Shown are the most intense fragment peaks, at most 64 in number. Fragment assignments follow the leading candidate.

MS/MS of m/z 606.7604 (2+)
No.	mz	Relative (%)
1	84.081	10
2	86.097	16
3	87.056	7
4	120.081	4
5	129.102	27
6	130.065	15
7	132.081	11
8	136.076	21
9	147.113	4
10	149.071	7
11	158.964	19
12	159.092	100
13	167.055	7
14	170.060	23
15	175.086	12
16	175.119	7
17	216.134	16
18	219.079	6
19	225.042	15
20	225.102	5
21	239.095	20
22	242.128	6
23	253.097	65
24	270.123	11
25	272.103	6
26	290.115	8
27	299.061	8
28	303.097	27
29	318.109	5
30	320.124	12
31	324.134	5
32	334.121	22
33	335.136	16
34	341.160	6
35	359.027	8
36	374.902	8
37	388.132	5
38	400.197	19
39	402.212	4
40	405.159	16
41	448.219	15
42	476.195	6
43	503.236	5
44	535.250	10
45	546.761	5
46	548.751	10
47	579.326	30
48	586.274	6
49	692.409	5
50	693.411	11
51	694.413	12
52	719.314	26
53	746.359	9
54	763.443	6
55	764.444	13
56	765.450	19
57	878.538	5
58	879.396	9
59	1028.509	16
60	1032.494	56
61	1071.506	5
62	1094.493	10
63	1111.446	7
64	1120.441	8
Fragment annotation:
320.124 → y2
448.219 → y3
535.250 → y4
879.396 → y7
334.121 → b2
405.159 → b3
476.195 → b4
719.314 → y5-H2O
270.123 → b2-CH4SO
341.160 → b3-CH4SO
290.115 → internal-M(ox)AA
402.212 → internal-SKW
84.081 → imm K-NH3
159.092 → imm W
Candidate: WM(ox)AAW(ox)SKWD (good)
Modified residues: oxidation on M2 and oxidation on W5; Calculated mass: 1211.5070 Da; Explained intensity: 28%; Bond coverage: 6 of 8; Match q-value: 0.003; Taxon: Nitrososphaera viennensis; Order not shown by the fragments: W1-M2, W8-D9

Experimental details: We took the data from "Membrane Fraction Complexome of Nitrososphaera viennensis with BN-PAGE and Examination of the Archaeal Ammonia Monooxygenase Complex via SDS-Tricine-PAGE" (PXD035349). The sample analysed here came from Nitrososphaera viennensis EN76. Protein digestion was performed with trypsin. Note that the instrument was Q Exactive HF. Fragment m/z values are singly charged equivalents where a charge could be assigned, and as recorded otherwise.